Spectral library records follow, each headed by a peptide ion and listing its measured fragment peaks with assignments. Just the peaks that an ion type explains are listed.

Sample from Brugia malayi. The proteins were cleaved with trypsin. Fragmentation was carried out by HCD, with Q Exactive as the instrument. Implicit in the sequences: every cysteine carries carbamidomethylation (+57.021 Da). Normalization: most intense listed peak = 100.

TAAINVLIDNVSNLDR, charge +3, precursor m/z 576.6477
112.086 | 10 (imm. R-NH3)
145.096 | 55 (a2)
157.133 | 24 (int(AI-CO))
158.092 | 8 (y1-NH3)
173.091 | 68 (b2)
175.118 | 49 (y1)
185.127 | 11 (int(AI))
186.122 | 26 (int(NV-CO))
202.081 | 20 (int(SN))
214.117 | 7 (int(NV))
228.133 | 14 (int(IN))
229.117 | 9 (int(ID))
230.076 | 30 (int(DN))
244.128 | 10 (b3)
273.117 | 7 (y2-NH3)
290.144 | 9 (y2)
299.169 | 13 (int(AIN))
327.200 | 9 (int(INV))
343.158 | 8 (int(IDN))
471.253 | 7 (b5)
552.308 | 12 (b6-H2O)
570.320 | 14 (b6)
604.302 | 100 (y5)
817.410 | 9 (y7)
818.415 | 9 (y7 13C)
932.433 | 35 (y8)
Reliability: high